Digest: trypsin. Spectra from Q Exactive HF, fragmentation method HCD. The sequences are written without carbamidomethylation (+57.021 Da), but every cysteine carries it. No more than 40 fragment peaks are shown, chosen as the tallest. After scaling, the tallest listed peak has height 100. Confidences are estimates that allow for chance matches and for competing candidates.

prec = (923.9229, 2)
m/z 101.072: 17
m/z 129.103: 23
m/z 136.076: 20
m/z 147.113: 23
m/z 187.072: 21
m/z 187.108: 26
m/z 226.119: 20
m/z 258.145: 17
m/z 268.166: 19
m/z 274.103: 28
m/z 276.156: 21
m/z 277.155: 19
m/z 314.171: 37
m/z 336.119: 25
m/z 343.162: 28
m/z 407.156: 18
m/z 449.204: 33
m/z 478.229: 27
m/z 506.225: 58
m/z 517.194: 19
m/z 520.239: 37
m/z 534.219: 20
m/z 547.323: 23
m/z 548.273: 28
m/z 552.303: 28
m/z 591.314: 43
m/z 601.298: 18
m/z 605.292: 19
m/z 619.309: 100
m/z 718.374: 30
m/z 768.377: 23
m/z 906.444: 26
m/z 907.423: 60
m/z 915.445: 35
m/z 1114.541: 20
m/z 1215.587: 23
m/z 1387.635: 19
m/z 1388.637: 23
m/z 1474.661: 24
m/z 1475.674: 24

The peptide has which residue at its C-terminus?
Residue: lysine (K).

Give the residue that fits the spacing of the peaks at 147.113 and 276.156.
Here the gap is 129.043, a match for glutamate (E) with its residue mass of 129.043.

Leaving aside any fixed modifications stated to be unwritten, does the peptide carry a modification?
No reportable modification.

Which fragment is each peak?
147.113 y(1) +K, 276.156 y(2) +E, 552.303 y(4) +YI, 768.377 y(6) +SE, 915.445 y(7) +F, 1114.541 y(9) +AQ, 1215.587 y(10) +T, 1387.635 y(12) +GD, 1474.661 y(13) +S, 187.108 b(2) +VS, 129.103 y(1)-H2O, 258.145 y(2)-H2O, 226.119 b(3)-H2O, 274.103 int SGE, 101.072 Q immonium, 136.076 Y immonium, 1388.637 y(12) isotope, 1475.674 y(13) isotope

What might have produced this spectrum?
1. VSGESGDTAQFSEYIEK [0.99]

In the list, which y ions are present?
y1, y2, y4, y6, y7, y9, y10, y12 and y13.

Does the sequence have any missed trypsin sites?
Missed cleavages: none.

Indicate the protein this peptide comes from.
Proteasome subunit beta (LOC116289355, A0A6P8HAD0, Actinia tenebrosa), residues 46 to 62.

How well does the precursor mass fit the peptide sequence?
theoretical_mz=923.9207; error=+2.4 ppm.